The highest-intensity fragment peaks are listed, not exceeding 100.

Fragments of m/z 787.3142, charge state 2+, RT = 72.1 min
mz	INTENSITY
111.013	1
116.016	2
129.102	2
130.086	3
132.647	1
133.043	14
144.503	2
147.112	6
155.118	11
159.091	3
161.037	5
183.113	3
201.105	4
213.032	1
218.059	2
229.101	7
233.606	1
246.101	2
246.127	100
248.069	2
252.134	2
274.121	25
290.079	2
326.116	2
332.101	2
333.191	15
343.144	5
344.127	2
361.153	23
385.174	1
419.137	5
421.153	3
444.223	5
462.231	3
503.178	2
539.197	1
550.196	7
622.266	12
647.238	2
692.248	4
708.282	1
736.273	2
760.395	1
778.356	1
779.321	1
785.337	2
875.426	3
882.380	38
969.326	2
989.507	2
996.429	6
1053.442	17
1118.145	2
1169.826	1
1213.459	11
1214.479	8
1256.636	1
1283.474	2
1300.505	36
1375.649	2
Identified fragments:
ion	m/z
y1+ +K	147.11
y2+ +W	333.19
y3+ +E	462.23
y4+ +C(cam)	622.27
y5+ +Y	785.34
y6+ +P	882.38
y7+ +N	996.43
y8+ +G	1053.44
y9+ +C(cam)	1213.46
y10+ +S	1300.51
b2+ +C(cam)L	274.12
b3+ +S	361.15
b6+ +C(cam)GN	692.25
y1-H2O+	129.10
y1-NH3+	130.09
y3-H2O+	444.22
y10-NH3+	1283.47
b3-H2O+	343.14
b4-H2O+	503.18
a1+	133.04
a2+	246.13
int C(cam)G	218.06
int SC(cam)	248.07
int C(cam)E	290.08
int C(cam)GN	332.10
int SC(cam)GN	419.14
int PYC(cam)	421.15
int PYC(cam)E	550.20
int PYC(cam)EW	736.27
immonium W	159.09
Proposed peptides: {"C(cam)LSC(cam)GNPYC(cam)EWK": "99%"}
Monoisotopic mass: 1572.6160 Da; Precursor error: -1.3 ppm; Cleavages seen: 10 of 11; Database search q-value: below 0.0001; Observed mass: 1572.614 Da; Stretches of unproven order: C1-L2

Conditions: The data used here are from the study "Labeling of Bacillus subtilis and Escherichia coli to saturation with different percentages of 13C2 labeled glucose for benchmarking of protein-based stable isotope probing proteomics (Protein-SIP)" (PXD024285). Species in the dataset: Escherichia coli and Bacillus subtilis subsp. subtilis 6051-HGW. The sample: strain: K12; material: cells; medium: M9 minimal medium with glucose; treatment: glucose-2-13C labeling; dose: 0% 13C2 glucose (natural abundance). Enzyme used for proteolysis: trypsin. These are HCD spectra acquired on Q Exactive Plus.